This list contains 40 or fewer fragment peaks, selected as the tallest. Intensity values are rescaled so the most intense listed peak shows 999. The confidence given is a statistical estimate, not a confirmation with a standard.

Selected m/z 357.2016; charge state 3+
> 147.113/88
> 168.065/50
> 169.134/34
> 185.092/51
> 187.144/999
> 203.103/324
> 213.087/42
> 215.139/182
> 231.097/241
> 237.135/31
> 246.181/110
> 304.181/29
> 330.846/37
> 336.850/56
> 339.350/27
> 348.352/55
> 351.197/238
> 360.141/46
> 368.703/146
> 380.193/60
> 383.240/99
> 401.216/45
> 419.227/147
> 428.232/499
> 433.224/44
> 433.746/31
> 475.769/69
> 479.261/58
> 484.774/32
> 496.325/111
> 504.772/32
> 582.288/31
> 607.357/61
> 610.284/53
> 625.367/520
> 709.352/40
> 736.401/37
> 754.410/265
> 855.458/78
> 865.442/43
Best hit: TLTEELHVK (0.99)
Modified residues: none; Mass error: +1.3 ppm; Intensity explained: 88%; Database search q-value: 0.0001; Species: Toxoplasma gondii
Peaks accounted for:
y1	147.113
y2	246.181
y3	383.240
y4	496.325
y5	625.367
y6	754.410
y7	855.458
y7 2+	428.232
y8 2+	484.774
b2	215.139
y5-H2O	607.357
y5-H2O 2+	304.181
y6-H2O	736.401
y6-H2O 2+	368.703
y7-H2O 2+	419.227
y8-H2O 2+	475.769
a2	187.144
parent-H2O 3+	351.197
int. TE-CO	203.103
int. TE-H2O	213.087
int. TE	231.097
int. HV	237.135
int. TEE	360.141
int. ELH	380.193
int. ELHV	479.261

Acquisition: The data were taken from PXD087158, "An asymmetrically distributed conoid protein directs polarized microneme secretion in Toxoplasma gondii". Sample from Toxoplasma gondii ME49. Proximity-labelling proteomics in Toxoplasma gondii to map protein neighbourhoods of the inner conoid. CF5-TurboID samples were compared with cytosolic TurboID controls, and N- and C-terminal ICAT TurboID fusions were compared with matching controls, with two to three biological replicates each. Recorded for this sample: extract: streptavidin enrichment of biotinylated proteins, in-gel tryptic digest. Enzymatic digestion was performed using trypsin.